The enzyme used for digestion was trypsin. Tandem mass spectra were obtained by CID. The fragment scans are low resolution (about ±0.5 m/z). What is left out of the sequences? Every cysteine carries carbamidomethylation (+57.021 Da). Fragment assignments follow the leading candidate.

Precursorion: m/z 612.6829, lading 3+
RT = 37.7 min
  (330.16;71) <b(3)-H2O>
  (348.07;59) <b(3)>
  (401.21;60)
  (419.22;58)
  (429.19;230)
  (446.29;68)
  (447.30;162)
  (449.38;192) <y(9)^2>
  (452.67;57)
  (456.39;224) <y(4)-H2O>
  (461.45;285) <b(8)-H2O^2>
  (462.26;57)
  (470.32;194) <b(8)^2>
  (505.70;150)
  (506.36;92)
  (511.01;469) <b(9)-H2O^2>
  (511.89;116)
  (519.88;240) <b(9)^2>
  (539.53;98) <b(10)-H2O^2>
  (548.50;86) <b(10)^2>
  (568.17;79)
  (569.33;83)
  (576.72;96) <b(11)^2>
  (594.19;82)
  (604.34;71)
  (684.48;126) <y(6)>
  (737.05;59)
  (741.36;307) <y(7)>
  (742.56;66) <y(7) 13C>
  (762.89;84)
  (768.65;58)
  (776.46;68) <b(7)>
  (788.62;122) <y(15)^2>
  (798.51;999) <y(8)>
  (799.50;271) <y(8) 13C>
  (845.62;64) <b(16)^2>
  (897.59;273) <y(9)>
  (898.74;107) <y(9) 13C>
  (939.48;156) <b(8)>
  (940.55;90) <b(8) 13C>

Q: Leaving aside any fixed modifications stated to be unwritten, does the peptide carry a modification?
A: Modifications to report: none.

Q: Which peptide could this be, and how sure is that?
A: LFSRGNTYVGGPITLIK (confident)

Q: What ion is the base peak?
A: The peak at m/z 798.51 belongs to y(8), i.e. the last 8 residues (GGPITLIK), charge 1+.

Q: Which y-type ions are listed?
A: y6, y7, y8, y9 and y15.